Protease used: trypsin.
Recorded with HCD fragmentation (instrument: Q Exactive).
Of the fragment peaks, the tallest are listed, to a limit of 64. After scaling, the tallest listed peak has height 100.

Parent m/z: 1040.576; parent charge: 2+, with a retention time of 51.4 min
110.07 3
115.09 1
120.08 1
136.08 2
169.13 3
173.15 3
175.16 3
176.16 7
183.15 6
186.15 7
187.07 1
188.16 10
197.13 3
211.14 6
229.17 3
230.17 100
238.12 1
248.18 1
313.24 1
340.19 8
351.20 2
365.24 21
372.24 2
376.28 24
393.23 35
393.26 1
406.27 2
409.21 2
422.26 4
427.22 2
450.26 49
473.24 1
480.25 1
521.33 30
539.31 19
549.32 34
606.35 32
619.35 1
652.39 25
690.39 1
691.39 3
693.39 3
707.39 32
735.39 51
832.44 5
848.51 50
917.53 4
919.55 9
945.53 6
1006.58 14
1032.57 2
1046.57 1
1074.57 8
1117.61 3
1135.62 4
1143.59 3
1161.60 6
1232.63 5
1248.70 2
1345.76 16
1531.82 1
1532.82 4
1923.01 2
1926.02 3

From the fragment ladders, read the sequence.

Precursor: m/z 1040.576; charge: 2+; neutral mass: 2079.137 Da.

y-ion series, C-terminus onward, starting at 19.018 (water plus a proton):
y1 376.28: +357.26 = K(+229.16)
y2 539.31: +163.03 = M(+31.99)
y3 652.39: +113.08 = L/I
y5 848.51: +196.12 = a gap that could be P + V
y6 919.55: +71.04 = A
y7 1006.58: +87.03 = S
y8 1135.62: +129.04 = E
y9 1248.70: +113.08 = L/I
y10 1345.76: +97.06 = P
y? 1531.82: +186.06 = a gap that could be W, or A + D, or E + G
The last y ion falls 548.32 short of MH+, which corresponds to a gap that could be R + Y, after taking off the terminal +229.16

Beginning at a proton (1.007), read the b ions from the N-terminus:
b1 393.23: +392.22 = Y with the terminal +229.16
b2 450.26: +57.03 = G
b3 549.32: +99.06 = V
b4 606.35: +57.03 = G
b5 735.39: +129.04 = E
b6 832.44: +97.05 = P
b7 945.53: +113.09 = L/I
b8 1074.57: +129.04 = E
b9 1161.60: +87.03 = S
b10 1232.63: +71.03 = A

Combined: [TMT6plex]-YGVGEPLESA[gap 196.12]LM[Dioxidation]K[TMT6plex]. These steps give only the mass of each gap. Any L could be I.

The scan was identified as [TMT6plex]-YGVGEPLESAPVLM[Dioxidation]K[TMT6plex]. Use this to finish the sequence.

196.12: PV, 196.121 by calculation
Whole peptide: calculated 2079.133 Da, measured 2079.137.

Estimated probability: 0.90
What each peak is:
136.08,imm Y
169.13,internal-PV-CO
183.15,internal-PL-CO
187.07,internal-GE
197.13,internal-PV
211.14,internal-PL
230.17,cleaved tag
340.19,internal-EPL
365.24,a1
376.28,y1
393.23,b1
422.26,a2
427.22,internal-PLES
450.26,b2
473.24,internal-PVLM[Dioxidation]
521.33,a3
539.31,y2
549.32,b3
606.35,b4
652.39,y3
707.39,a5
735.39,b5
832.44,b6
848.51,y5
917.53,a7
919.55,y6
945.53,b7
1006.58,y7
1046.57,a8
1074.57,b8
1117.61,y8-H2O
1135.62,y8
1143.59,b9-H2O
1161.60,b9
1232.63,b10
1248.70,y9
1345.76,y10
1531.82,y12